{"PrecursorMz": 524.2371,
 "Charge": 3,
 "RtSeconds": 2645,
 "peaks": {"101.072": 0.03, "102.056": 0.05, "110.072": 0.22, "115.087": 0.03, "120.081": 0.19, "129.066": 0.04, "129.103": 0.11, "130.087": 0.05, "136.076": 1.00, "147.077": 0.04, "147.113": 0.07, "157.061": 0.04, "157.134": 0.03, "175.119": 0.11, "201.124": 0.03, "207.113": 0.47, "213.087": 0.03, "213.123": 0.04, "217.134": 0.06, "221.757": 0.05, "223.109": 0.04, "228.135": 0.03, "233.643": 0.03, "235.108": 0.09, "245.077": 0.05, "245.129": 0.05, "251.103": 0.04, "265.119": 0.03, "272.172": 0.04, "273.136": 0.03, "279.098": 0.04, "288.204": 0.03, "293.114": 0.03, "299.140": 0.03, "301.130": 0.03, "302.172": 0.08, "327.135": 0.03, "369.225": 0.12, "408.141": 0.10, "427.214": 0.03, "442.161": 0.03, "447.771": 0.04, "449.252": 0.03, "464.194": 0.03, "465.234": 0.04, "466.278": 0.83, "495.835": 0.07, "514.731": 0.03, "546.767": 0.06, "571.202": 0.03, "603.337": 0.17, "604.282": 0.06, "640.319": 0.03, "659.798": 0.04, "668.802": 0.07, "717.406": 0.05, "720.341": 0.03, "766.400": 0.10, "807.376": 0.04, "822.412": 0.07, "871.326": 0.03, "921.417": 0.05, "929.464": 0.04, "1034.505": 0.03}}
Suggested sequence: AYEDYYYHPPPR, probability 0.99
PTMs: none | Monoisotopic mass: 1569.6888 Da | Bonds covered: 10 of 11 | Protein match: Heterogeneous nuclear ribonucleoprotein R (HNRNPR, O43390) | Measured neutral mass: 1569.689 Da
Fragment matches: y1 175.12 | y2 272.17 | y3 369.23 | y4 466.28 | y4²⁺ 233.64 | y5 603.34 | y5²⁺ 302.17 | y6 766.40 | y7 929.46 | y7²⁺ 465.23 | y8²⁺ 546.77 | y9²⁺ 604.28 | y10²⁺ 668.80 | b2 235.11 | y4-NH3 449.25 | y10-H2O²⁺ 659.80 | a2 207.11 | ED internal 245.08 | DY-CO internal 251.10 | YE-CO internal 265.12 | YH-CO internal 273.14 | DY internal 279.10 | YE internal 293.11 | YY-CO internal 299.14 | YH internal 301.13 | YY internal 327.14 | YED internal 408.14 | DYY internal 442.16 | YYH internal 464.19 | YEDY internal 571.20 | imm(E) 102.06 | imm(H) 110.07 | imm(Y) 136.08

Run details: organism=Homo sapiens. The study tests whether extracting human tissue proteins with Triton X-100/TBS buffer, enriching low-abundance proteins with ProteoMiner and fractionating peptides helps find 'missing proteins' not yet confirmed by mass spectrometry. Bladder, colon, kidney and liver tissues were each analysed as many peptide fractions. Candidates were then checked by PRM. The sample: material: bladder tissue; method: LC-MS/MS, Q Exactive HF. Ion dissociation was performed by HCD.